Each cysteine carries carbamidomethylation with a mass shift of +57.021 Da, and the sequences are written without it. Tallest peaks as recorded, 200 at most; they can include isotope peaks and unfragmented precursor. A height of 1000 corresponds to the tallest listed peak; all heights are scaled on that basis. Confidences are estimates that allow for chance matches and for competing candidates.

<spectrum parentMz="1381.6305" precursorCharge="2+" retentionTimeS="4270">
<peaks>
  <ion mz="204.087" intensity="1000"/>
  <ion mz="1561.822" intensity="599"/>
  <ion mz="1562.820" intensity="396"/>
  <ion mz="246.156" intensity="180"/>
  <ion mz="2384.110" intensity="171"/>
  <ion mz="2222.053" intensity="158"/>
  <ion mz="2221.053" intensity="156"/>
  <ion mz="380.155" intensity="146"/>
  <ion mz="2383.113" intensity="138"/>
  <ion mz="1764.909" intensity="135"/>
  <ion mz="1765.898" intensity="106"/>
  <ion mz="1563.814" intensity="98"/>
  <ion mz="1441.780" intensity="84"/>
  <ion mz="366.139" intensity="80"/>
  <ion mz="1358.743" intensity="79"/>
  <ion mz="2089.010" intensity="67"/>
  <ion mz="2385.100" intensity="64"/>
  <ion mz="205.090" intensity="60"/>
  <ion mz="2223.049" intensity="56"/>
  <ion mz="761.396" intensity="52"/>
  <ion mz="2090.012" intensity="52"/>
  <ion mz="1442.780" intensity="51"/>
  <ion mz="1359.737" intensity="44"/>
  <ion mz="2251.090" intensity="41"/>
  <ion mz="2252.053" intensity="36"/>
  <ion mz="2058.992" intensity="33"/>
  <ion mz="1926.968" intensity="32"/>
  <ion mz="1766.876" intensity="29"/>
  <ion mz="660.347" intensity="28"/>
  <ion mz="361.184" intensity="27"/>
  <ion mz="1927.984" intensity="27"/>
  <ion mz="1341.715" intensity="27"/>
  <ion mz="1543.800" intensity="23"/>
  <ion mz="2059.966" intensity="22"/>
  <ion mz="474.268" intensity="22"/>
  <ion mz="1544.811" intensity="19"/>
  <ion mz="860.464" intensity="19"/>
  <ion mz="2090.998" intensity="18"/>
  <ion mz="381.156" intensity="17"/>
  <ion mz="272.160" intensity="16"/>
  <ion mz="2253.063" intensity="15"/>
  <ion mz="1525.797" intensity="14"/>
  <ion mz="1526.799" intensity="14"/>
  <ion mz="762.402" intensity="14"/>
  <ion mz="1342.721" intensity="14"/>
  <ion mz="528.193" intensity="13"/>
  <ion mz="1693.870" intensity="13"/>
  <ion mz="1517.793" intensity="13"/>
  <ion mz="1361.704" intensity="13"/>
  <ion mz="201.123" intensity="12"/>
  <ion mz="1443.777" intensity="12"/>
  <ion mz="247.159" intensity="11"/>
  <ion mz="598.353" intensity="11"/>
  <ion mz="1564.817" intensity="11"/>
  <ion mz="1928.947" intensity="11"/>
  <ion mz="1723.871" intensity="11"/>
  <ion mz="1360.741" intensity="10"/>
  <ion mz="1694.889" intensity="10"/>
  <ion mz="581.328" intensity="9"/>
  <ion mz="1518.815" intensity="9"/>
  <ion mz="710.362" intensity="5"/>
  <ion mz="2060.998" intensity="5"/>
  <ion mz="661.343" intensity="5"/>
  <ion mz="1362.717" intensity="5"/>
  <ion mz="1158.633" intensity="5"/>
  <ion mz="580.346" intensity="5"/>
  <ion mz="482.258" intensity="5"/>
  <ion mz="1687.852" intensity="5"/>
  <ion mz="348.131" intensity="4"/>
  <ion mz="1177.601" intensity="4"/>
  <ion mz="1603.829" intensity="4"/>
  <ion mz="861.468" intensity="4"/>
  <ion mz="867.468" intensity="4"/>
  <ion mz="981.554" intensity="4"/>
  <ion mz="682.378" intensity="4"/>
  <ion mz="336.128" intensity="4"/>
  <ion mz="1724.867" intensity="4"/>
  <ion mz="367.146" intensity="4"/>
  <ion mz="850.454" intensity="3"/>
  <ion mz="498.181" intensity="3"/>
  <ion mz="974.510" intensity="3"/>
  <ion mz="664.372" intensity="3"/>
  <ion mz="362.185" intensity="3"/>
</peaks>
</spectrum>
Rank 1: TVALNVTWIDAR carrying about 1404 Da of N-glycan of unsettled composition (0.90)
Measured neutral mass: 2761.246 Da
Assigned peaks: b2 = 201.12, HexNAc = 204.09, HexNAc M+1 = 205.09, y2 = 246.16, y2 M+1 = 247.16, b3 = 272.16, y3 = 361.18, y3 M+1 = 362.19, HexHexNAc = 366.14, y4 = 474.27, Hex2HexNAc = 528.19, b6 = 598.35, y5 = 660.35, y6 = 761.40, y6 M+1 = 762.40, y7 = 860.46, y7 M+1 = 861.47, Y0 = 1358.74, Y0 M+1 = 1359.74, Y0 M+2 = 1360.74, Y1 = 1561.82, Y1 M+1 = 1562.82, Y1 M+2 = 1563.81, Y1 M+3 = 1564.82, Y2 = 1764.91, Y2 M+1 = 1765.90, Y3 = 1926.97, Y3 M+1 = 1927.98, Y4 = 2089.01, Y4 M+1 = 2090.01

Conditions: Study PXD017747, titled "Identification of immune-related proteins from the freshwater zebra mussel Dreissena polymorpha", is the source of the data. Taxon: Dreissena polymorpha. Protein digestion was performed with trypsin. Instrument for these spectra: Q Exactive HF.